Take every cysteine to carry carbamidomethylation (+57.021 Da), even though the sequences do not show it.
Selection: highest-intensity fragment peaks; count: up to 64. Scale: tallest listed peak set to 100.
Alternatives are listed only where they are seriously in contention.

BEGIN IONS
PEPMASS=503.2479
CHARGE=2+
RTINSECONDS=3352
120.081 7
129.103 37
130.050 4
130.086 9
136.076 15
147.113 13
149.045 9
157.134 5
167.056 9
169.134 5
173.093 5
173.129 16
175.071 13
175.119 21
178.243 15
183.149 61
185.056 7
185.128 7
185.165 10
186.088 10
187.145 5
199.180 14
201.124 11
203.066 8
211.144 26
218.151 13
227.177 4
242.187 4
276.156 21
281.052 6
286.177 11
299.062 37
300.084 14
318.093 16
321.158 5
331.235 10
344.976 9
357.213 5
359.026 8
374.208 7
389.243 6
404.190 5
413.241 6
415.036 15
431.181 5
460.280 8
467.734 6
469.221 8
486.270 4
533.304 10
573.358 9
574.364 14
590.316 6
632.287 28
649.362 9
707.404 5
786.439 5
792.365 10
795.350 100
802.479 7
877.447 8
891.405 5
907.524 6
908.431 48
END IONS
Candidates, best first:
1. PLYYMYR (prob. 98%)
Mods: none
Calculated monoisotopic mass: 1004.4790 Da
Cleavages seen: 5 of 6
Neutral mass: 1004.481 Da
Assigned peaks: 136.076 imm(Y), 175.119 y(1), 183.149 a(2), 211.144 b(2), 321.158 y(2)-NH3, 374.208 b(3), 469.221 y(3), 632.287 y(4), 795.350 y(5), 891.405 y(6)-NH3, 908.431 y(6)

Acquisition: The sample was prepared from Moorella thermoacetica ATCC 39073. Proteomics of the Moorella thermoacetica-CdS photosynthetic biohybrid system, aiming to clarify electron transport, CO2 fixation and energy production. Experimental condition: strain: ATCC 39073. Proteins were digested with trypsin. Measured on Orbitrap Fusion Lumos (HCD).